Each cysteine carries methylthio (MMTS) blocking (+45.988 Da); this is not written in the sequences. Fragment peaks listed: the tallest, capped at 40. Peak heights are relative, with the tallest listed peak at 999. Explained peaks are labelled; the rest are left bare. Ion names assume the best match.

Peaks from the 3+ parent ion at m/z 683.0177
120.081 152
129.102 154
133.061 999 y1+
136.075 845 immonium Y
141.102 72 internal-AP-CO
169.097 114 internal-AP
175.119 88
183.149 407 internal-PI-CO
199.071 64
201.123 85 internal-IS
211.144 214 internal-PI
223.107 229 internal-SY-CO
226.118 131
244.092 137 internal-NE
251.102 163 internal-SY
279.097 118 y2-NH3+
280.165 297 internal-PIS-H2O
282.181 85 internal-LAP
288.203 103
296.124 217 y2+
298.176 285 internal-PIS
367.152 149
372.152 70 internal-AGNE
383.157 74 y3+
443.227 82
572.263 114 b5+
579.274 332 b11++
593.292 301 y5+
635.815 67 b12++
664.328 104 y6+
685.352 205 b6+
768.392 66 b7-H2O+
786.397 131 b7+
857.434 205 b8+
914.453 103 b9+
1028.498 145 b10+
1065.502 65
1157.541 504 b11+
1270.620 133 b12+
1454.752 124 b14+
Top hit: KADEQLTAGNEILAPISYN
ID confidence: very strong
Next best: -
Mass error: +2.1 ppm | Intensity explained: 88% | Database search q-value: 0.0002 | Order not fixed by the main ion series: K1-Q5, P15-I16

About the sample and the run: Material from Marchantia polymorpha was analysed. Digestion was done with trypsin. Instrument = Orbitrap Exploris 480; fragmentation = HCD.